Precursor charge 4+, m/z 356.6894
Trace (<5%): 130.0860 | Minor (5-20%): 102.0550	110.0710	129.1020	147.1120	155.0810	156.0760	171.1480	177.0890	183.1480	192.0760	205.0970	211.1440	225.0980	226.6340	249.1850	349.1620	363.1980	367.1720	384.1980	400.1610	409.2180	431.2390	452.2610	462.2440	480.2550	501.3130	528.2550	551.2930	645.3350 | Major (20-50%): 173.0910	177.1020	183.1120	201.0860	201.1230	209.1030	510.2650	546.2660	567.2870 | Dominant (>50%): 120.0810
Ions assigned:
| m/z | ion |
|---|---|
| 102.0550 | imm E |
| 110.0710 | imm H |
| 120.0810 | imm F |
| 129.1020 | y1-18 |
| 130.0860 | y1-17 |
| 147.1120 | y1 |
| 173.0910 | int. AE-28 |
| 201.0860 | int. AE |
| 209.1030 | b2 |
| 349.1620 | b4-18 |
| 367.1720 | b4 |
| 400.1610 | int. N(deam)HF |
| 409.2180 | int. HGTI |
| 431.2390 | y3 |
| 452.2610 | a5 |
| 462.2440 | b5-18 |
| 480.2550 | b5 |
| 528.2550 | y4-18 |
| 546.2660 | y4 |
| 551.2930 | b6 |
| 645.3350 | y5 |
Peptide call: AHGTIAEVVN(deam)HFK
Match probability: 0.99
Chemical formula: C64H98N18O19
Calculated monoisotopic mass: 1422.7256 Da
Mass error: +2.1 ppm
Intensity explained: 59%
Bond coverage: 8 of 12
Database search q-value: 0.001
From protein: 1-acyl-sn-glycerol-3-phosphate acyltransferase (plsC, P26647)
Residues: 124-136
Stretches of unproven order: A1-H2, G3-T4, E7-V8, H11-F12

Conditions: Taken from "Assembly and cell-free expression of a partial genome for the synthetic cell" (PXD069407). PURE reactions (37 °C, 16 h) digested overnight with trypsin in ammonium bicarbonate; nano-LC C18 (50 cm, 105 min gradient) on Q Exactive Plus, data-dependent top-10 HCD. Recorded for this sample: material: cell-free expression reaction (PURE system); time: 16 h at 37 °C; extract: tryptic digest. The proteins had been digested by trypsin.